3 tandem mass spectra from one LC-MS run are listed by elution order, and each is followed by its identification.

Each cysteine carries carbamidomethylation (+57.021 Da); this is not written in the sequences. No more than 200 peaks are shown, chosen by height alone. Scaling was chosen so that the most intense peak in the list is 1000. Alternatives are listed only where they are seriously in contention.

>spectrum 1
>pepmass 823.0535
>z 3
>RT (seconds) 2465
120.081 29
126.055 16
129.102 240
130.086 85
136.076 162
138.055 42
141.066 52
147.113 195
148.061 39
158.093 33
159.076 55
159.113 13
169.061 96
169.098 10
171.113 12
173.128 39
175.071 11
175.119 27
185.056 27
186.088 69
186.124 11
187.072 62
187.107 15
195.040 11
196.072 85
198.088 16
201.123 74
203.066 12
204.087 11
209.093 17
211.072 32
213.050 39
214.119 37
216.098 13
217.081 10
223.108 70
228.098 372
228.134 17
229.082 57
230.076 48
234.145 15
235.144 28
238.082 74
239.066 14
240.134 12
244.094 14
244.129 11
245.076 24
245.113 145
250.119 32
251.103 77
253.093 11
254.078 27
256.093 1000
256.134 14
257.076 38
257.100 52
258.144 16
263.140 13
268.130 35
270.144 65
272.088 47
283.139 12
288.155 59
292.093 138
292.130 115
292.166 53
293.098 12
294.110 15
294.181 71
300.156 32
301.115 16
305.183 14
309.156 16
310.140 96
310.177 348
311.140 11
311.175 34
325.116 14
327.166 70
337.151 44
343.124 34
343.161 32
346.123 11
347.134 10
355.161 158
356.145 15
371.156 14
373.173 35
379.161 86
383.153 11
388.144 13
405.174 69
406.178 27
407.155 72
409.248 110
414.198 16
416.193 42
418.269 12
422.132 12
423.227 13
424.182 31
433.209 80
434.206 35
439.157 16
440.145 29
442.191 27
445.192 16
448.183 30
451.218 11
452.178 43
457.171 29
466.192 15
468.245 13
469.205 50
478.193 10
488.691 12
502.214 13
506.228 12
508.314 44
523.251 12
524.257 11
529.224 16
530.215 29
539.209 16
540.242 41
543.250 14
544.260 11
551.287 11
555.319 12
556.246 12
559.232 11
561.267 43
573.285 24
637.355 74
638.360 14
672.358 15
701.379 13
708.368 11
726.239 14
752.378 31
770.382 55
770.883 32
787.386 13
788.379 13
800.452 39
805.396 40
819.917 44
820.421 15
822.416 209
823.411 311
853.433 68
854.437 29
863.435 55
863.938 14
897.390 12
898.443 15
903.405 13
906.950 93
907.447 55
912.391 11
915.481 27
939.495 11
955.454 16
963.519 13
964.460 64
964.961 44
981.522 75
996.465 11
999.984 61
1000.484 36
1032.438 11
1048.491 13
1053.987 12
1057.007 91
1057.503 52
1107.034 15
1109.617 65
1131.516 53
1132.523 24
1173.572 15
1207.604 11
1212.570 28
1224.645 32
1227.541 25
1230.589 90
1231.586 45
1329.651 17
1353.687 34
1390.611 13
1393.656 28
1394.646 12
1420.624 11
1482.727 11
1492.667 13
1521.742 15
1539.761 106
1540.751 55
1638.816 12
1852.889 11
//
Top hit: (+26.02)-DNVNADSSVGEEDKKTDEVVYK 85%
Monoisotopic mass: 2466.1398 Da
Precursor mass error: -0.5 ppm
Order not shown by the fragments: D1-N2
Fragment matches: 129.102 (y1-H2O), 130.086 (y1-NH3), 136.076 (imm. Y), 147.113 (y1), 158.093 (NA-CO internal), 159.076 (AD-CO internal), 159.113 (SV-CO internal), 169.098 (SV-H2O internal), 175.071 (SS internal), 185.056 (DS-H2O internal), 186.088 (NA internal), 186.124 (NV-CO internal), 187.072 (AD internal), 187.107 (SV internal), 203.066 (DS internal), 214.119 (NV internal), 217.081 (TD internal), 228.098 (a2), 235.144 (VY-CO internal), 238.082 (b2-H2O), 239.066 (b2-NH3), 244.129 (DK internal), 245.076 (ED internal), 256.093 (b2), 263.140 (VY internal), 292.166 (y2-H2O), 301.115 (NAD internal), 310.177 (y2), 327.166 (a3), 337.151 (b3-H2O), 346.123 (TDE internal), 355.161 (b3), 373.173 (EDK internal), 409.248 (y3), 445.192 (TDEV internal), 452.178 (b4-NH3), 469.205 (b4), 502.214 (EEDK internal), 508.314 (y4), 540.242 (b5), 555.319 (y9 2+), 637.355 (y5), 638.360 (y5 iso1), 752.378 (y6), 770.382 (y13 2+), 770.883 (y13 2+ iso1), 819.917 (y14 2+), 820.421 (y14 2+ iso1), 853.433 (y7), 854.437 (y7 iso1), 863.435 (y15 2+), 863.938 (y15 2+ iso1), 898.443 (y16-NH3 2+), 906.950 (y16 2+), 907.447 (y16 2+ iso1), 955.454 (y17-H2O 2+), 963.519 (y8-H2O), 964.460 (y17 2+), 964.961 (y17 2+ iso1), 981.522 (y8), 999.984 (y18 2+), 1000.484 (y18 2+ iso1), 1048.491 (y19-NH3 2+), 1057.007 (y19 2+), 1057.503 (y19 2+ iso1), 1109.617 (y9), 1207.604 (y10-NH3), 1224.645 (y10), 1353.687 (y11), 1482.727 (y12), 1521.742 (y13-H2O), 1539.761 (y13), 1638.816 (y14)

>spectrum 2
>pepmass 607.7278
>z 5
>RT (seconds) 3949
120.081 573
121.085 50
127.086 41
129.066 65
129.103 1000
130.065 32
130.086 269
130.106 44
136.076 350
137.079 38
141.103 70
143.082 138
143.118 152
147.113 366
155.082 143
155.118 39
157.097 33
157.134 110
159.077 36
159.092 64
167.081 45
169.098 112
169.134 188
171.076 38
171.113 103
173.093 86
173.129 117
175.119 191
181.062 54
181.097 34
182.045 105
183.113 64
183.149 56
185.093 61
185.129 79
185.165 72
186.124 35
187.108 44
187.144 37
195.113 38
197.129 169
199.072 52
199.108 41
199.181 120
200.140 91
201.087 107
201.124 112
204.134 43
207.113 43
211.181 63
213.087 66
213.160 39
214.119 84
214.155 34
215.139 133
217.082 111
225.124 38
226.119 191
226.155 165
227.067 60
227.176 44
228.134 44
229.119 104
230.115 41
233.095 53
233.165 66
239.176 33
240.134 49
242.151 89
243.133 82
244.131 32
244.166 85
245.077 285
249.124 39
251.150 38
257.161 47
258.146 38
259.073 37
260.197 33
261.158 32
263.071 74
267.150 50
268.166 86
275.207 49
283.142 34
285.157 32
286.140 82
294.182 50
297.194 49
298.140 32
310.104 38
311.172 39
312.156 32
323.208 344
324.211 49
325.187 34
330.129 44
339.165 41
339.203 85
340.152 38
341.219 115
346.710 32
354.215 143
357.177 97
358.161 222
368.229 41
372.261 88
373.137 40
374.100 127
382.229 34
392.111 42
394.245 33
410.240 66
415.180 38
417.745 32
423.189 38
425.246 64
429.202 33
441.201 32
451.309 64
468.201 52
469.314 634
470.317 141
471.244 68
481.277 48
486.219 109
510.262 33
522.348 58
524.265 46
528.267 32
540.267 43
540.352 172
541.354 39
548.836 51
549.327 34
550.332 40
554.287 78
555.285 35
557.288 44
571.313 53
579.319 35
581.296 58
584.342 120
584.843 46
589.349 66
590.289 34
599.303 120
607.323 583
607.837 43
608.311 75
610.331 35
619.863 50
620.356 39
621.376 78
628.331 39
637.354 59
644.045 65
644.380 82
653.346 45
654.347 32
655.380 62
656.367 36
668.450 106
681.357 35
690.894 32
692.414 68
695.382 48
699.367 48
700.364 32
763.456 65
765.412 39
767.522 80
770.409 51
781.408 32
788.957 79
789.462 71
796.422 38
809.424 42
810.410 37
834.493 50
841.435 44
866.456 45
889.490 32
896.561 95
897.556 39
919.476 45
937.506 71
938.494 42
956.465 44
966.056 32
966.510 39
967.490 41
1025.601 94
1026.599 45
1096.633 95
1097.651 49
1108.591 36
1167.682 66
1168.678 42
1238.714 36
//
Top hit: AGLDELLEDM(+15.99)PGAKPVAAAAAEEVKAPPKK selected as M+2 85%; or AGLDELLEDMP(+15.99)GAKPVAAAAAEEVKAPPKK selected as M+2 15%
The site of the modification is ambiguous.
Monoisotopic mass: 3031.5900 Da
Order not shown by the fragments: A1-G2, L7-E8, P11-K14, P15-V16
Fragment matches (first sequence): 129.066 (b2), 129.103 (y1-H2O), 130.086 (y1-NH3), 130.106 (y1-H2O iso1), 147.113 (y1), 214.119 (AAA internal), 214.155 (a3), 226.119 (PGA internal), 242.151 (b3), 257.161 (GAK internal), 268.166 (PVA internal), 275.207 (y2), 285.157 (AAAA internal), 286.140 (GLD internal), 297.194 (AKP internal), 323.208 (PPK internal), 324.211 (PPK internal iso1), 330.129 (AEE internal), 339.165 (b4-H2O), 339.203 (PVAA internal), 340.152 (LDE-H2O internal), 354.215 (PGAK internal), 357.177 (b4), 358.161 (LDE internal), 372.261 (y3), 374.100 (EDM(+15.99)-H2O internal), 392.111 (EDM(+15.99) internal), 394.245 (KAPP internal), 410.240 (PVAAA internal), 415.180 (GLDE internal), 429.202 (AEEV internal), 469.314 (y4), 470.317 (y4 iso1), 471.244 (LDEL internal), 481.277 (PVAAAA internal), 486.219 (b5), 540.352 (y5), 541.354 (y5 iso1), 571.313 (a6), 581.296 (b6-H2O), 584.342 (y11 2+), 584.843 (y11 2+ iso1), 599.303 (b6), 607.323 (precursor 5+), 619.863 (y12 2+), 644.045 (y20 3+), 644.380 (y20 3+ iso1), 655.380 (y13 2+), 668.450 (y6), 690.894 (y14 2+), 767.522 (y7), 788.957 (y16 2+), 789.462 (y16 2+ iso1), 841.435 (b8), 896.561 (y8), 956.465 (b9), 1025.601 (y9), 1026.599 (y9 iso1), 1096.633 (y10), 1167.682 (y11), 1168.678 (y11 iso1), 1238.714 (y12)

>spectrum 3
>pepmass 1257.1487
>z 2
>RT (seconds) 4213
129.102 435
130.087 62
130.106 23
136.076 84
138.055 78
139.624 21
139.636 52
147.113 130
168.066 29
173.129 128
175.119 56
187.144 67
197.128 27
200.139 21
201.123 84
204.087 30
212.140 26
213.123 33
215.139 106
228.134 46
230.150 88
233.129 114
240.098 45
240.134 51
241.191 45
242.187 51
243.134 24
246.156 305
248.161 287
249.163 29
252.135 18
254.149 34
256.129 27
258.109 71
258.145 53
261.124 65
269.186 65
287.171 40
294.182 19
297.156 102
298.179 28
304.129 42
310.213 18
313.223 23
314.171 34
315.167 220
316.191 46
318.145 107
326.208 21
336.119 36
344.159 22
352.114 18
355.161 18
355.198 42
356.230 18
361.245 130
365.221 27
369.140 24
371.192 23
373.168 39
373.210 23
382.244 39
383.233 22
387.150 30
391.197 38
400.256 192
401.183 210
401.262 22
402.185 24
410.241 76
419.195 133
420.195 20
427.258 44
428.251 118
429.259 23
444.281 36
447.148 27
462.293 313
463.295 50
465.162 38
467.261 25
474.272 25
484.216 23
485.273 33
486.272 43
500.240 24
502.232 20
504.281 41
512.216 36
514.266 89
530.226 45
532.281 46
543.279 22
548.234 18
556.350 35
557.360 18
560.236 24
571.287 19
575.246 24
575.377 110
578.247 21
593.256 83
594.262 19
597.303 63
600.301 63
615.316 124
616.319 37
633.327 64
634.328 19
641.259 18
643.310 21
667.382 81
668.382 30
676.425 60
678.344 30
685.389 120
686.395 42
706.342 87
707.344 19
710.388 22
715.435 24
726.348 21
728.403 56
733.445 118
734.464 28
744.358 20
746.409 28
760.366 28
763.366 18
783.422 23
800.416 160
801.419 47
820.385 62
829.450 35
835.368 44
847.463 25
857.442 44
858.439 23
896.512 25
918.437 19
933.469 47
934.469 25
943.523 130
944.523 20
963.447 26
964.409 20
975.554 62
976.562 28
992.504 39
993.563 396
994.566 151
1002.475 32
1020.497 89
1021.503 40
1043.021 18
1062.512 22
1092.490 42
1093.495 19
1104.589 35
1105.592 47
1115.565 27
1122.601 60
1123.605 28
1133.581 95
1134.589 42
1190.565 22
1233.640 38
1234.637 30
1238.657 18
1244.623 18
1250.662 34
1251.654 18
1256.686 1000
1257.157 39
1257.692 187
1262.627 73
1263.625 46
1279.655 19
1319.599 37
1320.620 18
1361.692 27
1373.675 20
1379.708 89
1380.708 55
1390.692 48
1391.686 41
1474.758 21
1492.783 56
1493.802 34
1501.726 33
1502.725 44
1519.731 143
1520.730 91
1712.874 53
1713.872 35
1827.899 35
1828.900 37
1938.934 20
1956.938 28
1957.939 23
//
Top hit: SLGGLKEDGYIEQEPYGTITLTK selected as M+1 99%
Monoisotopic mass: 2511.2745 Da
Order not shown by the fragments: S1-L2
Fragment matches: 129.102 (y1-H2O), 130.087 (y1-NH3), 130.106 (y1-H2O iso1), 136.076 (imm. Y), 147.113 (y1), 173.129 (a2), 187.144 (TI-CO internal), 197.128 (TI-H2O internal), 201.123 (b2), 215.139 (TI internal), 228.134 (LGG internal), 230.150 (a3), 233.129 (PY-CO internal), 240.098 (EQ-H2O internal), 240.134 (b3-H2O), 242.187 (LK internal), 243.134 (IE internal), 248.161 (y2), 249.163 (y2 iso1), 258.109 (EQ internal), 258.145 (b3), 261.124 (PY internal), 287.171 (a4), 297.156 (b4-H2O), 315.167 (b4), 318.145 (PYG internal), 336.119 (DGY internal), 355.161 (QEP internal), 356.230 (GGLK internal), 361.245 (y3), 369.140 (EQE-H2O internal), 371.192 (IEQ internal), 373.210 (GTIT internal), 387.150 (EQE internal), 400.256 (a5), 401.262 (a5 iso1), 410.241 (b5-H2O), 419.195 (PYGT internal), 420.195 (PYGT internal iso1), 428.251 (b5), 429.259 (b5 iso1), 444.281 (y4-H2O), 462.293 (y4), 463.295 (y4 iso1), 465.162 (EDGY internal), 532.281 (PYGTI internal), 556.350 (b6), 575.377 (y5), 633.327 (PYGTIT internal), 634.328 (PYGTIT internal iso1), 667.382 (b7-H2O), 668.382 (b7-H2O iso1), 676.425 (y6), 685.389 (b7), 686.395 (b7 iso1), 715.435 (y7-H2O), 733.445 (y7), 760.366 (b14 2+), 800.416 (b8), 801.419 (b8 iso1), 857.442 (b9), 858.439 (b9 iso1), 896.512 (y8), 975.554 (y9-H2O), 976.562 (y9-H2O iso1), 992.504 (a10), 993.563 (y9), 994.566 (y9 iso1), 1020.497 (b10), 1021.503 (b10 iso1), 1043.021 (y18 2+), 1104.589 (y10-H2O), 1105.592 (a11), 1115.565 (b11-H2O), 1122.601 (y10), 1123.605 (y10 iso1), 1133.581 (b11), 1134.589 (b11 iso1), 1233.640 (y11-NH3), 1234.637 (a12), 1244.623 (b12-H2O), 1250.662 (y11), 1262.627 (b12), 1263.625 (b12 iso1), 1361.692 (y12-H2O), 1379.708 (y12), 1380.708 (y12 iso1), 1390.692 (b13), 1391.686 (b13 iso1), 1492.783 (y13), 1501.726 (b14-H2O), 1502.725 (b14-H2O iso1), 1519.731 (b14), 1520.730 (b14 iso1), 1712.874 (y15), 1713.872 (y15 iso1), 1827.899 (y16), 1828.900 (y16 iso1), 1938.934 (y17-H2O), 1956.938 (y17), 1957.939 (y17 iso1)

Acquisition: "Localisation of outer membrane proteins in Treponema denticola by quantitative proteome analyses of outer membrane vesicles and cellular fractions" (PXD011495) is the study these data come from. Biological source: Treponema denticola ATCC 35405. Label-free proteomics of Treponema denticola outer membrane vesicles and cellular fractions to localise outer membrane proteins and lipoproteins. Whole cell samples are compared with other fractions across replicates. Recorded for this sample: strain: ATCC 35405. Protease used: trypsin. Recorded with HCD fragmentation (instrument: Q Exactive).